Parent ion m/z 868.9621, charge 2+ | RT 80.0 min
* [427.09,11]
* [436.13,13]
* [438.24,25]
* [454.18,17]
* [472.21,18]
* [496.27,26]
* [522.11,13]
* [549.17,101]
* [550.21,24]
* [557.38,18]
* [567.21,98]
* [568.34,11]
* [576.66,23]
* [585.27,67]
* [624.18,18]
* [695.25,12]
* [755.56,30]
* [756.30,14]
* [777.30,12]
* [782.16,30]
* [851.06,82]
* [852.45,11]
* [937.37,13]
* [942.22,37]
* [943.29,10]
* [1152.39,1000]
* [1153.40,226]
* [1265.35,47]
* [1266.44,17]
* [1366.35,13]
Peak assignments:
| m/z | ion |
|---|---|
| 1152.39 | y9 |
| 1153.40 | y9 13C |
| 567.21 | b6-H2O |
| 585.27 | b6 |
| 1265.35 | y10 |
| 942.22 | y7 |
| 755.56 | y13^2+ |
| 782.16 | y6 |
| 496.27 | y3 |
| 576.66 | y9^2+ |
| 624.18 | y4 |
| 1266.44 | y10 13C |
| 695.25 | y5 |
| 568.34 | b6-H2O 13C |
| 943.29 | y7 13C |
Candidate: LLGSTIPLC[Carbamidomethyl]SAQWER[Label:13C(6)] (almost certain, 99%)
PTMs: carbamidomethylation on C9 and a heavy SILAC label on R15 | Backbone bonds with an ion: 8 of 14 | Taxon: Mus musculus | Neutral mass: 1735.910 Da | Residues the ladder does not order: G3-T5, P7-L8, W13-R15

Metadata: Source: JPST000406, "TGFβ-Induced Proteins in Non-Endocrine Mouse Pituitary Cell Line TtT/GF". The sample material stems from Mus musculus. The sample: strain: TtT/GF; material: cultured cells; silac mix: vehicle (light) and SB431542 TGFβ receptor I inhibitor (heavy); fraction: fraction 12. The sample was digested using trypsin. Acquisition was done on LTQ Orbitrap. Fragment m/z values are accurate only to about 0.5.